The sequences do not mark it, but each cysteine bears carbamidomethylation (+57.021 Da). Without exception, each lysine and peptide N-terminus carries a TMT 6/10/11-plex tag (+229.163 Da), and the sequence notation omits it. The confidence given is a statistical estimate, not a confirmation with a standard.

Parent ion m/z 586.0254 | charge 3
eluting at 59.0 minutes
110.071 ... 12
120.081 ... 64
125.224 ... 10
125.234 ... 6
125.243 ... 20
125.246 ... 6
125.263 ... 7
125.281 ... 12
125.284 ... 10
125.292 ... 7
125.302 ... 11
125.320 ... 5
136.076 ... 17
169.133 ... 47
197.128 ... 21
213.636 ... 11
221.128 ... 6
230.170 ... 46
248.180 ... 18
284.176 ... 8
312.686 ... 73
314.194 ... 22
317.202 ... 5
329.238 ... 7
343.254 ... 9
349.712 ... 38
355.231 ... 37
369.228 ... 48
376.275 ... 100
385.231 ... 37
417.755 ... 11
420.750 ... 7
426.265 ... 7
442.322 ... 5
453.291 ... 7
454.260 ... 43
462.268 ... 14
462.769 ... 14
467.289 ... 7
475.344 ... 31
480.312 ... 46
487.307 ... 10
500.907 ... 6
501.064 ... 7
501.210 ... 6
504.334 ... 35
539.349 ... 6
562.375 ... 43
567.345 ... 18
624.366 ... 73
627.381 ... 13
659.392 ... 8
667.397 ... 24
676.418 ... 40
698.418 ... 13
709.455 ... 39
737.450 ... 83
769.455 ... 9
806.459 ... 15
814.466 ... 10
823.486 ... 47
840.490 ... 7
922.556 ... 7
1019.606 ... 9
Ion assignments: 110.071 (imm(H)), 120.081 (imm(F)), 169.133 (internal-PV-CO), 197.128 (internal-PV), 230.170 (tag ion), 284.176 (b3++), 312.686 (b4++), 317.202 (b1), 369.228 (b5++), 376.275 (y1), 417.755 (b6++), 426.265 (a2), 454.260 (b2), 467.289 (b7++), 475.344 (y2), 539.349 (a3), 562.375 (y3), 567.345 (b3), 624.366 (b4), 659.392 (y4-NH3), 676.418 (y4), 709.455 (a5), 737.450 (b5), 806.459 (y5-NH3), 823.486 (y5), 922.556 (y6), 1019.606 (y7)
Leading candidate: SHLGLPVFNSVK, probable
Molecular formula: C76[13C]8H136N18[15N]2O20; Calculated monoisotopic mass: 1755.0449 Da; Mass error: +5.4 ppm; Bond coverage: 11 of 11; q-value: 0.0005; Source protein: Succinate--CoA ligase [ADP/GDP-forming] subunit alpha, mitochondrial (suclg1, A0A8C5FH26); Species: Gadus morhua; Precursor neutral mass: 1755.054 Da
Probably co-isolated: LHFAAATFYQK, charge 3, m/z 585.67; its peaks: 480.312 (b2), 504.334 (y2), 627.381 (b3), 667.397 (y3), 698.418 (b4), 769.455 (b5), 814.466 (y4), 840.490 (b6)

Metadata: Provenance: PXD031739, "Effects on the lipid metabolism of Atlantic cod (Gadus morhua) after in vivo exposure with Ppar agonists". The sample derives from Gadus morhua. Sample conditions: material: liver. The peptides come from proteins digested with trypsin. Instrument = Q Exactive; fragmentation = HCD.